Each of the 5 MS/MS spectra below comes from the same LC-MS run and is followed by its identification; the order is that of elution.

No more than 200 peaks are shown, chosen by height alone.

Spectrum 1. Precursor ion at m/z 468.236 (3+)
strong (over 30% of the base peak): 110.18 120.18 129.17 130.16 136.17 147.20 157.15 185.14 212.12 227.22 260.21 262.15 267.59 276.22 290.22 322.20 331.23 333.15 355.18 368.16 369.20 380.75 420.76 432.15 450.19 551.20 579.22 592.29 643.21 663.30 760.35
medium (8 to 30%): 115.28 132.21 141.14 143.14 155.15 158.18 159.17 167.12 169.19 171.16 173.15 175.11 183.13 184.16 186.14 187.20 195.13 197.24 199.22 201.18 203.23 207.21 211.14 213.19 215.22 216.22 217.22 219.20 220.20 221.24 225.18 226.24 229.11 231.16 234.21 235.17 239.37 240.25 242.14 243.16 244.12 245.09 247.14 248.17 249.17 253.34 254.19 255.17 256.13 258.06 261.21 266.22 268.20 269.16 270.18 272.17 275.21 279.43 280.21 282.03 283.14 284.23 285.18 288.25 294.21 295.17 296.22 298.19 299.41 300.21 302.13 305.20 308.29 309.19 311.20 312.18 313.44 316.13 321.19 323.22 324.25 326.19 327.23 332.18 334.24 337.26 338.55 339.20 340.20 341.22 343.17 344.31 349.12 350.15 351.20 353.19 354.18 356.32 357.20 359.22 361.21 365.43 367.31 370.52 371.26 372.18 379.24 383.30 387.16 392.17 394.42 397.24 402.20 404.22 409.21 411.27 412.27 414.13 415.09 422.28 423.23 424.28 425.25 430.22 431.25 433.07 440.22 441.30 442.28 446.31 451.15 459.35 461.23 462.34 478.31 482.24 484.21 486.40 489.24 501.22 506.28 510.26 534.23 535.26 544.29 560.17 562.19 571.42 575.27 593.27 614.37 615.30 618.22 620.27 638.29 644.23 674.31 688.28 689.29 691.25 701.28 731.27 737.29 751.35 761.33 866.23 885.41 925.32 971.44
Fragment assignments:
imm. H: 110.18
imm. F: 120.18
y1: 147.20
y2: 260.21
b2: 295.17
b5++: 322.20
y3: 331.23
y7++: 380.75
b3: 432.15
b3 isotope: 433.07
y4: 478.31
y9++: 486.40
y5: 592.29
y5 isotope: 593.27
b5: 643.21
b5 isotope: 644.23
y6: 663.30
y7: 760.35
y7 isotope: 761.33
b8: 925.32
y9: 971.44
Rank 1: M[Oxidation]FHPNPANFALK [confident, 99%]

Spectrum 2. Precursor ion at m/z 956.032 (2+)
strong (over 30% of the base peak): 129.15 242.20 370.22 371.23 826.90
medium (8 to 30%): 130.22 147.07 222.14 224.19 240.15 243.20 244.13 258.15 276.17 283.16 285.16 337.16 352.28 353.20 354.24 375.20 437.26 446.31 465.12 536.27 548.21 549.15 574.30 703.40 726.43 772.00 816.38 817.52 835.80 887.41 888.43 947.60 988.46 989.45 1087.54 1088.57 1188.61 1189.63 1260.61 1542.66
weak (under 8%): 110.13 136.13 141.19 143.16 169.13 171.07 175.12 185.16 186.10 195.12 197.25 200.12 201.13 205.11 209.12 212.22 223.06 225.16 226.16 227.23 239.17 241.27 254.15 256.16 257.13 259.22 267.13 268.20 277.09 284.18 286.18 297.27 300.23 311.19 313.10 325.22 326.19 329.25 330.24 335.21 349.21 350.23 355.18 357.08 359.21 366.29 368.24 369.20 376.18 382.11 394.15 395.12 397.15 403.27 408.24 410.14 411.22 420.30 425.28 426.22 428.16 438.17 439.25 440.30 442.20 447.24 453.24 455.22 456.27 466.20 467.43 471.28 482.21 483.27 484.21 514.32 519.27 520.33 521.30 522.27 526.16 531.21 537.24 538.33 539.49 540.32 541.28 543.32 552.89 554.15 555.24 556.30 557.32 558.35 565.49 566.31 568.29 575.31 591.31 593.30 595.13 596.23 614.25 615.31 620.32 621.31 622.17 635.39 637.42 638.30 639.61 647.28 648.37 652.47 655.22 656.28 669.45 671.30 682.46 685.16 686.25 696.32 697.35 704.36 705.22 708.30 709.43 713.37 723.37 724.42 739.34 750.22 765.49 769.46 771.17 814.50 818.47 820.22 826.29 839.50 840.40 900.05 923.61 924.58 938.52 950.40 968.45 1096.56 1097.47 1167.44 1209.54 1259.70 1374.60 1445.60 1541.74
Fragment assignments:
y1-H2O: 129.15
y1: 147.07
b2-H2O: 224.19
b2: 242.20
y2-H2O: 258.15
y2: 276.17
b3-H2O: 352.28
b3: 370.22
b3 isotope: 371.23
y3: 375.20
y4: 446.31
b5-H2O: 520.33
y5-NH3: 557.32
y5: 574.30
y5 isotope: 575.31
b6-NH3: 635.39
y6: 703.40
y6 isotope: 704.36
b7: 723.37
y7: 816.38
y16-H2O++: 826.90
y8: 887.41
b9: 923.61
y9: 988.46
y10: 1087.54
y11: 1188.61
y12: 1259.70
Rank 1: LKQPANATVTAIEQAVEK [confident, 99%]

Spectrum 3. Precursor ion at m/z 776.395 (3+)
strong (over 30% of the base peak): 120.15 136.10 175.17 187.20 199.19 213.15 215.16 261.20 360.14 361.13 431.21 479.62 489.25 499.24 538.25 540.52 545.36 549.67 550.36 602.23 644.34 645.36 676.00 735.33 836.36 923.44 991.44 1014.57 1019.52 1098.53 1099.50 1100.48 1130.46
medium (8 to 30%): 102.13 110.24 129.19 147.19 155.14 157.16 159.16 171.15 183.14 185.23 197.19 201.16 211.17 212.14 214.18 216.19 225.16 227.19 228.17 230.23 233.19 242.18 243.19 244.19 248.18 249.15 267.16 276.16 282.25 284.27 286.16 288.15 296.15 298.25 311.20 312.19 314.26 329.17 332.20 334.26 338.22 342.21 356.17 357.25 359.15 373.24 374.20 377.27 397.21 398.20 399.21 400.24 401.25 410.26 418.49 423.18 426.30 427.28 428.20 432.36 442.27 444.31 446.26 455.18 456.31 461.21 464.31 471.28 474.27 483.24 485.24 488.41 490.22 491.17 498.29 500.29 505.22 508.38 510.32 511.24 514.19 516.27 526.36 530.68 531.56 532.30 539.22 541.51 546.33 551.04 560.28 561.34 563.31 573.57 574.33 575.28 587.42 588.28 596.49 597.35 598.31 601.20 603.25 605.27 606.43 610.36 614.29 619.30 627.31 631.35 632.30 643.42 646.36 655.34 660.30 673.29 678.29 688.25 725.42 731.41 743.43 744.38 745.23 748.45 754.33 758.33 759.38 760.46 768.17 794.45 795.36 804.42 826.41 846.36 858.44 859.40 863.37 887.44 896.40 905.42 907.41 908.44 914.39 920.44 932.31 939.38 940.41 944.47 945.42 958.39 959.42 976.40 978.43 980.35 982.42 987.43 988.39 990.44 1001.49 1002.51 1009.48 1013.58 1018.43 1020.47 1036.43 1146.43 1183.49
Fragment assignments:
imm. F: 120.15
a2: 171.15
y1: 175.17
b2: 199.19
a3: 286.16
y2: 288.15
b3-H2O: 296.15
b4: 428.20
y3: 474.27
b5: 499.24
y10++: 549.67
y4: 587.42
y11++: 614.29
y5: 644.34
y6-H2O: 725.42
y13++: 735.33
y6: 743.43
b8: 858.44
y8: 944.47
b9: 987.43
y9: 1001.49
y10: 1098.53
Rank 1: VVDNAPDFEIEPGSNVGLWIR [confident, 99%]

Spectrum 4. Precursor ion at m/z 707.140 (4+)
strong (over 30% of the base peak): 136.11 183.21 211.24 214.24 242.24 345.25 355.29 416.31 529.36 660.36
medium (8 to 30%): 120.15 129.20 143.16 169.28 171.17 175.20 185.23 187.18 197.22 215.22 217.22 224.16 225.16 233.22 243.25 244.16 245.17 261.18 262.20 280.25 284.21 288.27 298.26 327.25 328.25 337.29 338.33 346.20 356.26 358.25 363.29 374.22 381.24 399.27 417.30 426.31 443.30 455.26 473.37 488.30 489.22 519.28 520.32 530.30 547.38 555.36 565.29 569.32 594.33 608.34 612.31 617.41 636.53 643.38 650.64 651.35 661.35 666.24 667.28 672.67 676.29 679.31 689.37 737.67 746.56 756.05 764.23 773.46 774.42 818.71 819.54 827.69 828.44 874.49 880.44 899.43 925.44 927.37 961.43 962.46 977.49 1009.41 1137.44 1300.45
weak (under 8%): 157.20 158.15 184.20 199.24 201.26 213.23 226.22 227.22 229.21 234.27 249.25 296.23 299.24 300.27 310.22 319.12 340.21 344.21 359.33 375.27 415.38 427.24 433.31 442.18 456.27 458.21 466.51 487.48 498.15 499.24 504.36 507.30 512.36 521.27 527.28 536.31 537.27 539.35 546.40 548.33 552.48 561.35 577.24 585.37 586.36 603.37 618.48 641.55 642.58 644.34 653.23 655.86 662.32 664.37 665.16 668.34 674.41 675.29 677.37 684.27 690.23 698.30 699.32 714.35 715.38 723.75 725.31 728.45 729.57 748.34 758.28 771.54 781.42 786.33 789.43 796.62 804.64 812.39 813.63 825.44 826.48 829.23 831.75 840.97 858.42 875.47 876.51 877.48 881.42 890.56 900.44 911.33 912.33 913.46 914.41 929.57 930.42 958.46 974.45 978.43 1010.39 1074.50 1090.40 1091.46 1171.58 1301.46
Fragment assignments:
imm. Y: 136.11
y1: 175.20
a2: 214.24
b2-H2O: 224.16
b2: 242.24
y2: 288.27
a3 or y3-H2O: 327.25
y3-NH3: 328.25
b3-H2O: 337.29
y3: 345.25
b3: 355.29
b3 isotope: 356.26
y4-NH3: 399.27
y4: 416.31
y4 isotope: 417.30
y5: 529.36
y5 isotope: 530.30
b5-H2O: 547.38
b10++: 608.34
y6-NH3: 643.38
y6: 660.36
y6 isotope: 661.35
b6: 728.45
b12++: 746.56
y7: 773.46
y7 isotope: 774.42
b7-H2O: 825.44
b7-NH3: 826.48
y8: 874.49
y8 isotope: 875.47
y9: 961.43
y9 isotope: 962.46
Rank 1: QLLPIYDKPM[Oxidation]IYYPLSTLMLAGIR [confident, 99%]

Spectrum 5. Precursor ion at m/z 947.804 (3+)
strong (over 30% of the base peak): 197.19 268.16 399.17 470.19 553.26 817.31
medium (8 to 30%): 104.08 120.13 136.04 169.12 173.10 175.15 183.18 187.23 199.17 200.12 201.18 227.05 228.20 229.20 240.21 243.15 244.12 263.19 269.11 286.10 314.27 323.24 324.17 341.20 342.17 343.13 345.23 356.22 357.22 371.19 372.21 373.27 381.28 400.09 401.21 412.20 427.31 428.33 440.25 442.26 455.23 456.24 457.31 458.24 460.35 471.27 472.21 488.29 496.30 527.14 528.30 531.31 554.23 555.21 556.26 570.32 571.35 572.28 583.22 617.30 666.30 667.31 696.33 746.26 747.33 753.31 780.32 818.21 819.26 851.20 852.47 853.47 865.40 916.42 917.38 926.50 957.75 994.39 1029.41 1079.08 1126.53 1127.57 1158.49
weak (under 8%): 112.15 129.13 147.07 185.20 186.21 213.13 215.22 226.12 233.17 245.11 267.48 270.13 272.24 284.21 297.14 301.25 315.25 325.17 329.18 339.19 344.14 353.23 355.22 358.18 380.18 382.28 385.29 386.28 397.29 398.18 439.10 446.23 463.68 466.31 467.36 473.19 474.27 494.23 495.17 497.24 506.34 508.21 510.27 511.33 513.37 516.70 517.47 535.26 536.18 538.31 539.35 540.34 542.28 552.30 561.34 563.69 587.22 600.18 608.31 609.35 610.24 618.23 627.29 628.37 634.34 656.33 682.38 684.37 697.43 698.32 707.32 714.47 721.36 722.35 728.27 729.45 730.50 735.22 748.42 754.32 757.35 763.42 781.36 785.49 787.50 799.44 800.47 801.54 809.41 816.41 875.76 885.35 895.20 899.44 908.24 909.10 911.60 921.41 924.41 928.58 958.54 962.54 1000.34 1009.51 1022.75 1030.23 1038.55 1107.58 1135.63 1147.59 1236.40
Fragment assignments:
imm. M: 104.08
y1: 147.07
y2: 284.21
y3: 341.20
b4: 373.27
y4-H2O: 470.19
y4-H2O isotope: 471.27
y4: 488.29
y5: 617.30
y6: 746.26
y6 isotope: 747.33
y7: 817.31
y7 isotope: 818.21
y8: 916.42
y8 isotope: 917.38
b9: 928.58
y17++: 957.75
y9: 1029.41
y9 isotope: 1030.23
Rank 1: LGAMVTINQVIDQETAQLVAEEM[Oxidation]GHK [probable, 90%]

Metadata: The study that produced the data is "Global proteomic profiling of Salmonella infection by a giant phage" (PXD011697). Taxon: Salmonella phage SPN3US. The sample was digested using trypsin. Which instrument? Orbitrap Fusion Lumos. Fragments were measured at unit resolution, so match them within 0.5 m/z.